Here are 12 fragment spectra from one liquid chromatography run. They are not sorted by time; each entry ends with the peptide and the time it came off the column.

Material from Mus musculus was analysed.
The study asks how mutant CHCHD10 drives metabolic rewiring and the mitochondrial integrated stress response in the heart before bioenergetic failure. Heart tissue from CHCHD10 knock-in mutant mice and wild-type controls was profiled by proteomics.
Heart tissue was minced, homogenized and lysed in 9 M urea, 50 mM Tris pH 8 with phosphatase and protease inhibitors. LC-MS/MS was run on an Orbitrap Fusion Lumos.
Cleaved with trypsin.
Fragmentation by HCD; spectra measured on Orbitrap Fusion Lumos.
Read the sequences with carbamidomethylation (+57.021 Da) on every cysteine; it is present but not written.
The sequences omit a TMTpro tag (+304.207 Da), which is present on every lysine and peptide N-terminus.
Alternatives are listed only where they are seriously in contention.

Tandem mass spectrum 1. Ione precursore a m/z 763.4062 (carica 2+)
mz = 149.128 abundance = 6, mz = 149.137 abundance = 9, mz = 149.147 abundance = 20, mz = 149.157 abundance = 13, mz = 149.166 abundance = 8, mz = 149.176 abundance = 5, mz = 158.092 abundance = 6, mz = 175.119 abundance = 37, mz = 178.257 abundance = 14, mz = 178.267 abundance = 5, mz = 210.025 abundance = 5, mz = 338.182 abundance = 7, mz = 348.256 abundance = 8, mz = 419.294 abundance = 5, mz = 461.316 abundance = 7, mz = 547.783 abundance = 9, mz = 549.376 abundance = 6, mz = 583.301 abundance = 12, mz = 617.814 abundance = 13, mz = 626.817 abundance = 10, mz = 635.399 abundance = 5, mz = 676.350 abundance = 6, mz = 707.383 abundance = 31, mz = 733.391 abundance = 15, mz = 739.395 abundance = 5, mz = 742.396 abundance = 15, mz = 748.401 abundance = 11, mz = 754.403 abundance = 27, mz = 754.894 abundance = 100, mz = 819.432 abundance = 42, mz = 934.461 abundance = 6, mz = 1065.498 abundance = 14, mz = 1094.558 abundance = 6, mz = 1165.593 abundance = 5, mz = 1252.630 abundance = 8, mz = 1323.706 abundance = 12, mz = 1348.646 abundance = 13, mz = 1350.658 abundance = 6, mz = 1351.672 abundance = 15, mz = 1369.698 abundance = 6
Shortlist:
- RMDASASAASVR (99%)
Interpreted peaks: 158.092 y1-NH3, 175.119 y1, 461.316 b1, 547.783 b8²⁺, 583.301 b9²⁺, 617.814 b10-H2O²⁺, 626.817 b10²⁺, 676.350 b11²⁺, 707.383 b3, 748.401 y8, 754.403 p-H2O²⁺, 754.894 p-NH3²⁺, 819.432 y9, 934.461 y10, 1065.498 y11, 1094.558 b8, 1165.593 b9, 1252.630 b10
RT: 16.2 min

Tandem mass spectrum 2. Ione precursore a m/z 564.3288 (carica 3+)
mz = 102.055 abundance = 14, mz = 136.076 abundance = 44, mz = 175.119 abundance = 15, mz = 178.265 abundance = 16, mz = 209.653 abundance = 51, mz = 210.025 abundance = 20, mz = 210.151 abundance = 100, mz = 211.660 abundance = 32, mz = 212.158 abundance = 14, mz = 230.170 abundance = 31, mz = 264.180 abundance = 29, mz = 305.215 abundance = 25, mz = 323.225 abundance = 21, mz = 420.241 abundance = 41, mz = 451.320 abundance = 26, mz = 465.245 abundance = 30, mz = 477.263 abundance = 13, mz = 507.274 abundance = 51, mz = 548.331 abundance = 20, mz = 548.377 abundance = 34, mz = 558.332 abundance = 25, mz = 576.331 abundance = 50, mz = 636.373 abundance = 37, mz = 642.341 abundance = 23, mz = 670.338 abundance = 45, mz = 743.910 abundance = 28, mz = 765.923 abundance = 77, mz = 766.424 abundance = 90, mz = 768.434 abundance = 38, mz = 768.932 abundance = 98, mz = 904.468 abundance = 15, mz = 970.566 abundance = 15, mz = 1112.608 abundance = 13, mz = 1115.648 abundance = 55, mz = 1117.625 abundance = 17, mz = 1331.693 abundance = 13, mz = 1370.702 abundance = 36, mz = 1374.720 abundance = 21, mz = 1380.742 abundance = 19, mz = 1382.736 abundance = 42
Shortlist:
- DGVPGQERPK (99%)
Interpreted peaks: 102.055 immonium E, 305.215 whole tag, 420.241 b1, 451.320 y1, 477.263 b2, 548.331 a3, 548.377 y2, 558.332 y7²⁺, 576.331 b3, 636.373 y9²⁺, 1115.648 y7
RT: 17.8 min

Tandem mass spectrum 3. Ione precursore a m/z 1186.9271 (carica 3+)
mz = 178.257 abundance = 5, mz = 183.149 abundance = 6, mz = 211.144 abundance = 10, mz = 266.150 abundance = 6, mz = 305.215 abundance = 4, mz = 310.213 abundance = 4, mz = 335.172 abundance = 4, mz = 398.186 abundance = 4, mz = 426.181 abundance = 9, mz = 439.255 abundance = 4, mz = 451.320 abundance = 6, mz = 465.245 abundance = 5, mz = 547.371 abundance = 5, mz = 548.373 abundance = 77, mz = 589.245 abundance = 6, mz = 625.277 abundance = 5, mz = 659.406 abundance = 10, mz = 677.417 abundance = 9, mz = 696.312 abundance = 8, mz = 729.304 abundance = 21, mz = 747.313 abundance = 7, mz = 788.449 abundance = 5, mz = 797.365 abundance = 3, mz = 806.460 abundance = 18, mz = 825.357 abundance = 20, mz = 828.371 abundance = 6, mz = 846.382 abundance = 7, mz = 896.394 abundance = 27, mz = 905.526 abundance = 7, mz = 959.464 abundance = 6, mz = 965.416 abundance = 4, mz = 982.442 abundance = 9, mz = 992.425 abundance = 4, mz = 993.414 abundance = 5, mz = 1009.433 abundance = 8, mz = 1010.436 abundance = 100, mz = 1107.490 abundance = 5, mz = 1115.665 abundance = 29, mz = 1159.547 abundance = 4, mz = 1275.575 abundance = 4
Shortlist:
- CCAEANPPACYGTVLAEFQPLVEEPK (99%)
Interpreted peaks: 183.149 internal-PL-CO, 211.144 internal-PL, 266.150 internal-PPA, 305.215 whole tag, 310.213 internal-PLV, 426.181 internal-PPAC, 439.255 internal-PLVE, 451.320 y1, 465.245 b1, 548.373 y2, 589.245 internal-PPACY, 625.277 b2, 659.406 y3-H2O, 677.417 y3, 696.312 b3, 788.449 y4-H2O, 797.365 a4, 806.460 y4, 825.357 b4, 896.394 b5, 905.526 y5, 982.442 a6, 992.425 b6-H2O, 993.414 b6-NH3, 1010.436 b6, 1107.490 b7, 1115.665 y7, 1275.575 b9
RT: 99.8 min

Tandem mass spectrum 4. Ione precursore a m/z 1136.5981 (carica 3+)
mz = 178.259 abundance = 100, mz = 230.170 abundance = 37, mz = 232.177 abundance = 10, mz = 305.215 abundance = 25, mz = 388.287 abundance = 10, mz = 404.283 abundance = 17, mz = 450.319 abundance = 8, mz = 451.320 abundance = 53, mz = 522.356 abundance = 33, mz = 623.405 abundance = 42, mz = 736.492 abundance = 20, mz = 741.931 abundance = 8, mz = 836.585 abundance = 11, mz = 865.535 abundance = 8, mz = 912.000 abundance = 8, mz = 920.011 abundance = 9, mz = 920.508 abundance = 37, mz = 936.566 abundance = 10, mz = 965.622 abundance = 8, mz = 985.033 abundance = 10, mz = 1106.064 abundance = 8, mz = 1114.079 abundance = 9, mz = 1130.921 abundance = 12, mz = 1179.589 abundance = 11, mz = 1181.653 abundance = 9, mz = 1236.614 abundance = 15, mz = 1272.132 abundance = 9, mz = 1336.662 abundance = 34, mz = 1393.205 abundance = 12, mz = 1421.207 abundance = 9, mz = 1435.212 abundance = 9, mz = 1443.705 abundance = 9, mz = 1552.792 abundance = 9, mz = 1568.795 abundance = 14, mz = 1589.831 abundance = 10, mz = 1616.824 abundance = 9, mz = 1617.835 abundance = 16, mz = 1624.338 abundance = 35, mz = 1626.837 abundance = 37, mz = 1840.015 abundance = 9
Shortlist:
- VKEMTERLEDEEEMNAELTAK (99%)
Interpreted peaks: 305.215 whole tag, 404.283 b1, 451.320 y1, 522.356 y2, 623.405 y3, 736.492 y4, 741.931 b7²⁺, 836.585 b2, 865.535 y5, 912.000 b10-NH3²⁺, 920.508 b10²⁺, 936.566 y6, 965.622 b3, 985.033 b11²⁺, 1106.064 y16²⁺, 1114.079 b13²⁺, 1130.921 p-NH3³⁺, 1179.589 b14²⁺, 1181.653 y8, 1236.614 b15²⁺, 1272.132 b16²⁺, 1336.662 b17²⁺, 1393.205 b18²⁺, 1435.212 b19-NH3²⁺, 1443.705 b19²⁺, 1568.795 y11, 1840.015 b10
RT: 71.5 min

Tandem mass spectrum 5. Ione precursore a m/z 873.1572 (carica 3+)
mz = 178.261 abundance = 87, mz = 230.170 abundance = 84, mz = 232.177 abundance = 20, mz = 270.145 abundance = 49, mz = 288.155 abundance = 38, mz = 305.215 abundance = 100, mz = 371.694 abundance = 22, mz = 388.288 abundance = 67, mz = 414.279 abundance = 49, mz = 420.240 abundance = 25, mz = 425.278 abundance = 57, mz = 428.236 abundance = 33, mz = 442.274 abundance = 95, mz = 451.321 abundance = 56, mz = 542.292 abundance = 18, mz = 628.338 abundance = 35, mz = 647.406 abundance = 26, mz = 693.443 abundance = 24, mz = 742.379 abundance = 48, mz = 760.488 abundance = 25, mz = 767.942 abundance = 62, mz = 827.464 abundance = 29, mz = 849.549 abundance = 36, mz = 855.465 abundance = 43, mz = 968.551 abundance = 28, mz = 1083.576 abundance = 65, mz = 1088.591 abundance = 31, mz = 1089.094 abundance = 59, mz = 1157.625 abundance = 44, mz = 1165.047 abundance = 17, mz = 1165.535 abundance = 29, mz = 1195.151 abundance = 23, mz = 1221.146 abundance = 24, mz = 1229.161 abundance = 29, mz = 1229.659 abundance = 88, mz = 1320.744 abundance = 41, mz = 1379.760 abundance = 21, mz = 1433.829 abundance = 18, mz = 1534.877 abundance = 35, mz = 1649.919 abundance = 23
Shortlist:
- HGENIIDTLGAEVDRLEK (99%)
Interpreted peaks: 305.215 whole tag, 371.694 b4²⁺, 414.279 a1, 425.278 y4²⁺, 428.236 b5²⁺, 442.274 b1, 451.321 y1, 542.292 b7²⁺, 628.338 b3, 693.443 y3, 742.379 b4, 767.942 y11²⁺, 849.549 y4, 855.465 b5, 968.551 b6, 1083.576 b7, 1088.591 y17²⁺, 1089.094 y17²⁺ iso1, 1320.744 y9, 1433.829 y10, 1534.877 y11
RT: 86.6 min

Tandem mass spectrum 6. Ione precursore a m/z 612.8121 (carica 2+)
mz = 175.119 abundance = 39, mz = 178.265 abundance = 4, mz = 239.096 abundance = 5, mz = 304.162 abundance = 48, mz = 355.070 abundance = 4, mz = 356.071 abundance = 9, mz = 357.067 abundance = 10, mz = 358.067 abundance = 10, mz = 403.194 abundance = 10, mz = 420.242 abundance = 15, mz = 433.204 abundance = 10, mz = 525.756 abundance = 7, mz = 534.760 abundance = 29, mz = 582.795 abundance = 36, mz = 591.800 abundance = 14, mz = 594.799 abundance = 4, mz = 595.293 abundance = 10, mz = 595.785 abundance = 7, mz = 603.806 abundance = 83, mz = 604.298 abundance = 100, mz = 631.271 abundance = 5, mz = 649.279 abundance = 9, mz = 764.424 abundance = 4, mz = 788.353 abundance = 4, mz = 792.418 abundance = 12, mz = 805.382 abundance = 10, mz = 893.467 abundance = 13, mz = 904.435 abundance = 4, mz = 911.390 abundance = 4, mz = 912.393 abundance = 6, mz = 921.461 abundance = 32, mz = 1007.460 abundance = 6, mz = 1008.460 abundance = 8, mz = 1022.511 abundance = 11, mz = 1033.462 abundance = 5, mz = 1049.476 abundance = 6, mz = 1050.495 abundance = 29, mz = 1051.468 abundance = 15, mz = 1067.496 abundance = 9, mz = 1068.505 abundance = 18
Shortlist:
- DRSEEER (95%)
Interpreted peaks: 175.119 y1, 304.162 y2, 403.194 y6²⁺, 420.242 b1, 433.204 y3, 525.756 b6²⁺, 603.806 p-H2O²⁺, 604.298 p-NH3²⁺, 631.271 y5-H2O, 649.279 y5, 764.424 a4, 788.353 y6-NH3, 792.418 b4, 805.382 y6, 893.467 a5, 904.435 b5-NH3, 921.461 b5, 1022.511 a6, 1050.495 b6
RT: 9.0 min

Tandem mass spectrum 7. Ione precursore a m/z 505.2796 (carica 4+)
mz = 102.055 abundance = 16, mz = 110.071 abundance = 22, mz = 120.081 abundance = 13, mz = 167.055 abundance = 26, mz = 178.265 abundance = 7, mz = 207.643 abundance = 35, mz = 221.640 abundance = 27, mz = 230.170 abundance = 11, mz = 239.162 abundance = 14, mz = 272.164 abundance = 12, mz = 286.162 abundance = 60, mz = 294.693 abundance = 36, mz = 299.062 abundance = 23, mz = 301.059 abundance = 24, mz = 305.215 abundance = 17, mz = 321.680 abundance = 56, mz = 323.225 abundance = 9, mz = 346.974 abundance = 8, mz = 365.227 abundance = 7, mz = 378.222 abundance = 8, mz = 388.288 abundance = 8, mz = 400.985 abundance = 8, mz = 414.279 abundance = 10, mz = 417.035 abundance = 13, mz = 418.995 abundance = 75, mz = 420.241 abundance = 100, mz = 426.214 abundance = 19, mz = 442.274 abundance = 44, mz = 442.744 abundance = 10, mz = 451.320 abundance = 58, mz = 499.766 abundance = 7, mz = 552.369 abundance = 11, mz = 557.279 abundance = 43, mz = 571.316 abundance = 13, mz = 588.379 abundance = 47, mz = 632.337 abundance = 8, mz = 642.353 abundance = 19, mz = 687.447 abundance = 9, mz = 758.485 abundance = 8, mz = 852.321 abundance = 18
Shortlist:
- HEALENDFAVHK (99%)
Interpreted peaks: 102.055 immonium E, 110.071 immonium H, 120.081 immonium F, 221.640 b1²⁺, 286.162 b2²⁺, 294.693 y2²⁺, 305.215 whole tag, 321.680 b3²⁺, 378.222 b4²⁺, 414.279 a1, 442.274 b1, 442.744 b5²⁺, 451.320 y1, 499.766 b6²⁺, 557.279 b7²⁺, 571.316 b2, 588.379 y2, 632.337 y8²⁺, 642.353 b3, 687.447 y3, 758.485 y4
RT: 40.5 min

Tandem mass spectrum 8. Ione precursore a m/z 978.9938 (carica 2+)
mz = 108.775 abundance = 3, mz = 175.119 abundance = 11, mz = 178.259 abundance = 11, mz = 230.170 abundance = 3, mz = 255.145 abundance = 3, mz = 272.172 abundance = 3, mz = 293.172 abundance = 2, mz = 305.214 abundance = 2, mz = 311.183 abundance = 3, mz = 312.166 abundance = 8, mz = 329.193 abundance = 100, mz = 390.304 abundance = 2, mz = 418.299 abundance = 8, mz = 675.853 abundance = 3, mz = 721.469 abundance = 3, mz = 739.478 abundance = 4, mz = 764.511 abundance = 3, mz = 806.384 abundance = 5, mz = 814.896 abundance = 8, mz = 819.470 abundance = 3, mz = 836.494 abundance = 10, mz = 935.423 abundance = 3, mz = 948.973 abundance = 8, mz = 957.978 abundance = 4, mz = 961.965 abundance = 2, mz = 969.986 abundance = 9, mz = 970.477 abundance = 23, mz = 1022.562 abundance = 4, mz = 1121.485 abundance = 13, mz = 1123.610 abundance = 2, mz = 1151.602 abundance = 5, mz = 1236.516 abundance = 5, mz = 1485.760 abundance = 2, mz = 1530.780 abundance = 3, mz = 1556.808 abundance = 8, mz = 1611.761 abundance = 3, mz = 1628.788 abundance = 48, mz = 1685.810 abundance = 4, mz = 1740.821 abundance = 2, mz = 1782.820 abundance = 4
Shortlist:
- IFRDGEEAGAYDGPR (99%)
Interpreted peaks: 175.119 y1, 255.145 y2-NH3, 272.172 y2, 305.214 whole tag, 311.183 y3-H2O, 312.166 y3-NH3, 329.193 y3, 390.304 a1, 418.299 b1, 675.853 b10²⁺, 721.469 b3, 806.384 y8, 814.896 b12²⁺, 819.470 b4-NH3, 836.494 b4, 935.423 y9, 969.986 p-H2O²⁺, 970.477 p-NH3²⁺, 1022.562 b6, 1121.485 y11, 1123.610 a7, 1151.602 b7, 1236.516 y12, 1611.761 b12-NH3, 1628.788 b12, 1685.810 b13
RT: 41.8 min

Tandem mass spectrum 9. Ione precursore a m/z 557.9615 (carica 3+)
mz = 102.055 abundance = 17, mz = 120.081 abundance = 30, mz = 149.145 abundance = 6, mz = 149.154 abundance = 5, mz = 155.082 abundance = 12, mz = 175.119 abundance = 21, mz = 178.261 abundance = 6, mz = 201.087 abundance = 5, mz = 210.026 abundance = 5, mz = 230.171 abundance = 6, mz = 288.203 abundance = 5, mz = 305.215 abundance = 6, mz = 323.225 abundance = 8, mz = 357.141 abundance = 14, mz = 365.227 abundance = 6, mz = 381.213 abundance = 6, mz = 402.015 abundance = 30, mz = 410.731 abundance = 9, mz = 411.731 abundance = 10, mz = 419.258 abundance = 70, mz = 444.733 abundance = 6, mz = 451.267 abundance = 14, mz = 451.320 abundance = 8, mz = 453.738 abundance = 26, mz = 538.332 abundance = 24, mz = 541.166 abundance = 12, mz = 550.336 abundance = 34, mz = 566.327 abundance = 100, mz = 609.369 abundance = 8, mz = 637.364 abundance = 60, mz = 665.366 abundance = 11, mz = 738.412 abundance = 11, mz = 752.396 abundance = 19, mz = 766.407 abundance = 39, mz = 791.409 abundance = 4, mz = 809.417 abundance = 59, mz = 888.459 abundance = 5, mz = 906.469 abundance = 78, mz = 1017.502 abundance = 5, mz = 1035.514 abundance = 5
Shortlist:
- NFAEPGSDVYLR (99%)
Interpreted peaks: 102.055 immonium E, 120.081 immonium F, 155.082 internal-PG, 175.119 y1, 201.087 internal-AE, 288.203 y2, 305.215 whole tag, 357.141 internal-PGSD, 419.258 b1, 444.733 y8-H2O²⁺, 451.267 y3, 453.738 y8²⁺, 538.332 a2, 550.336 y4, 566.327 b2, 609.369 a3, 637.364 b3, 665.366 y5, 738.412 a4, 752.396 y6, 766.407 b4, 791.409 y7-H2O, 809.417 y7, 888.459 y8-H2O, 906.469 y8, 1017.502 y9-H2O, 1035.514 y9
RT: 54.3 min

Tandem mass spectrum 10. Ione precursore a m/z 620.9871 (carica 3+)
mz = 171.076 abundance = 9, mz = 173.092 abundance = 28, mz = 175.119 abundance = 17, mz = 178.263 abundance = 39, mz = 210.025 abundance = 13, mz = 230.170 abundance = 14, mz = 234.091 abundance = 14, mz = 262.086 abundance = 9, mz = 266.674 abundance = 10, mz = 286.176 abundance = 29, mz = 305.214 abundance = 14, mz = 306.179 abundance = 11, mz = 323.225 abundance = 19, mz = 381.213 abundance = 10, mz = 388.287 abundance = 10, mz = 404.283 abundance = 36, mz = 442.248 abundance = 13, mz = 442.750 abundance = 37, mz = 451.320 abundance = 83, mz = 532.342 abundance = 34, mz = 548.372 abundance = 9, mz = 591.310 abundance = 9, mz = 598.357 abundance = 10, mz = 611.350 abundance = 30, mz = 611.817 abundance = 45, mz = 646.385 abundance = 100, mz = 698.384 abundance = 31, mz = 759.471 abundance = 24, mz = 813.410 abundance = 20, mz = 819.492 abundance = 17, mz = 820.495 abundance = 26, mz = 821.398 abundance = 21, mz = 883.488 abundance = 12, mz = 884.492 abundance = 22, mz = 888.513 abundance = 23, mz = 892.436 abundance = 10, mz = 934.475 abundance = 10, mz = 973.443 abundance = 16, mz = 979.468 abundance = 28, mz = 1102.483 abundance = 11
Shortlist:
- VQNIECDSCK (99%)
Interpreted peaks: 305.214 whole tag, 306.179 y2²⁺, 404.283 b1, 451.320 y1, 532.342 b2, 611.350 y2, 646.385 b3, 698.384 y3, 759.471 b4, 813.410 y4, 888.513 b5, 973.443 y5, 1102.483 y6
RT: 36.0 min

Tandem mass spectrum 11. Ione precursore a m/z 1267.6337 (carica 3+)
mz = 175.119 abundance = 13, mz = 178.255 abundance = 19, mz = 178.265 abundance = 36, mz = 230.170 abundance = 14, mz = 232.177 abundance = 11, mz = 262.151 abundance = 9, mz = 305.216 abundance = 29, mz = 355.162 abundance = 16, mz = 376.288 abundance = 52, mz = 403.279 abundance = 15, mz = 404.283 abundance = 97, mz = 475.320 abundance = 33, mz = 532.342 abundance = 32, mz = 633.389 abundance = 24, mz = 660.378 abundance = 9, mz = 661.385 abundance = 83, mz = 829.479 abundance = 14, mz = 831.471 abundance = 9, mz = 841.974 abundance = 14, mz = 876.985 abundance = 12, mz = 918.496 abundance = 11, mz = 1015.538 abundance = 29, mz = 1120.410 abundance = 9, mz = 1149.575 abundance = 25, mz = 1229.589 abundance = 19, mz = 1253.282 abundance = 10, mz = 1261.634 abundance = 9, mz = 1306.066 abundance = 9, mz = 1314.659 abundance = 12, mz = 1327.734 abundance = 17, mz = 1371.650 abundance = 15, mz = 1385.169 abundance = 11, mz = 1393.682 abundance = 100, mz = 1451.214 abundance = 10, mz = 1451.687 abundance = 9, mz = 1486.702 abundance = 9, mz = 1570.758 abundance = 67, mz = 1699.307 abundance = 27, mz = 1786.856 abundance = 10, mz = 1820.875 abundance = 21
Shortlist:
- VAGEPAADGTVACPCCQAPTRPQALSTNLQLSR (99%)
Interpreted peaks: 175.119 y1, 262.151 y2, 305.216 whole tag, 355.162 internal-AGEP, 376.288 a1, 404.283 b1, 475.320 b2, 532.342 b3, 633.389 a4, 661.385 b4, 829.479 b6, 831.471 y7, 876.985 y16²⁺, 918.496 y8, 1015.538 b8, 1149.575 y20²⁺, 1229.589 y21²⁺, 1261.634 p-H2O³⁺, 1327.734 y12, 1385.169 y25-NH3²⁺, 1393.682 y25²⁺, 1486.702 y27²⁺, 1570.758 y29²⁺, 1699.307 y32²⁺
RT: 55.3 min

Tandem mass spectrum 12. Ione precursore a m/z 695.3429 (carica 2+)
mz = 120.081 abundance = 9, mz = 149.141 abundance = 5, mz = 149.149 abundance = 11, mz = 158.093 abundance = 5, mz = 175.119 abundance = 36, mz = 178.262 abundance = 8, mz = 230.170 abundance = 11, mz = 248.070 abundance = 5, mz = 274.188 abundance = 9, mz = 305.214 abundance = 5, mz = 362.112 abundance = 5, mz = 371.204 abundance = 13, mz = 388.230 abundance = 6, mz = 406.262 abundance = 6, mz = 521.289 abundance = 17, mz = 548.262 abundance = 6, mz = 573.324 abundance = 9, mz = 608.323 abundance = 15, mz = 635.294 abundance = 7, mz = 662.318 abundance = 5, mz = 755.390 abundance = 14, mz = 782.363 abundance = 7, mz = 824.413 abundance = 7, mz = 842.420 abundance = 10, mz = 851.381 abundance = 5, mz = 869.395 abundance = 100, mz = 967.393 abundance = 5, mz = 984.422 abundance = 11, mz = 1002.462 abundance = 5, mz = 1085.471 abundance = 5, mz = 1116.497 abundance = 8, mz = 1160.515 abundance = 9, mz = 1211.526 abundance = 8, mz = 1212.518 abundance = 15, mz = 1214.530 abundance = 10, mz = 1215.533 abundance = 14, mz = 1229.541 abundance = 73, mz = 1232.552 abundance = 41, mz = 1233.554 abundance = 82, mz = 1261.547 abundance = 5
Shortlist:
- TDSFSCNVR (99%)
Interpreted peaks: 120.081 immonium F, 158.093 y1-NH3, 175.119 y1, 248.070 internal-SC, 274.188 y2, 305.214 whole tag, 362.112 internal-SCN, 371.204 y3-NH3, 388.230 y3, 406.262 b1, 521.289 b2, 548.262 y4, 608.323 b3, 635.294 y5, 755.390 b4, 782.363 y6, 824.413 b5-H2O, 842.420 b5, 851.381 y7-H2O, 869.395 y7, 967.393 y8-NH3, 984.422 y8, 1002.462 b6, 1116.497 b7
RT: 24.5 min